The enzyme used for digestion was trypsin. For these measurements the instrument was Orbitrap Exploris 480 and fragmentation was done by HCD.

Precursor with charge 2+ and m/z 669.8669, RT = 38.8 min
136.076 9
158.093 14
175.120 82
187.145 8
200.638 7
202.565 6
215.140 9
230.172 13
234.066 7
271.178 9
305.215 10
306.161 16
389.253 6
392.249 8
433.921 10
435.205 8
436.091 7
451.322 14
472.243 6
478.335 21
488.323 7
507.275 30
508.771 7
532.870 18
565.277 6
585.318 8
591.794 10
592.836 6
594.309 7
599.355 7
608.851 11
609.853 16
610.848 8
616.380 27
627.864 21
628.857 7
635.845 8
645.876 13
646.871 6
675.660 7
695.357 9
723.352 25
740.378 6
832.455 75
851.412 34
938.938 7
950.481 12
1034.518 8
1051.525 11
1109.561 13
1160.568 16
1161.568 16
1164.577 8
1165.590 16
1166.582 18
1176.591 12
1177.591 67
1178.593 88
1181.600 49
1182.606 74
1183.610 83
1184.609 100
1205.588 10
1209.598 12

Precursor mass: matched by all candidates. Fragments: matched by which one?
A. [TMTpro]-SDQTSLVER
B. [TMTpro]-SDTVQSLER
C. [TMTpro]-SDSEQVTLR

Candidate C. Matched b and y ions by option: 4 for A, 4 for B and 12 for C.

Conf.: 0.99
Fragment assignments:
175.120  y1
389.253  y3
488.323  y4
616.380  y5
832.455  y7
392.249  b1
507.275  b2
594.309  b3
723.352  b4
851.412  b5
950.481  b6
1051.525  b7
158.093  y1-NH3
271.178  y2-NH3
599.355  y5-NH3
695.357  a4
305.215  cleaved tag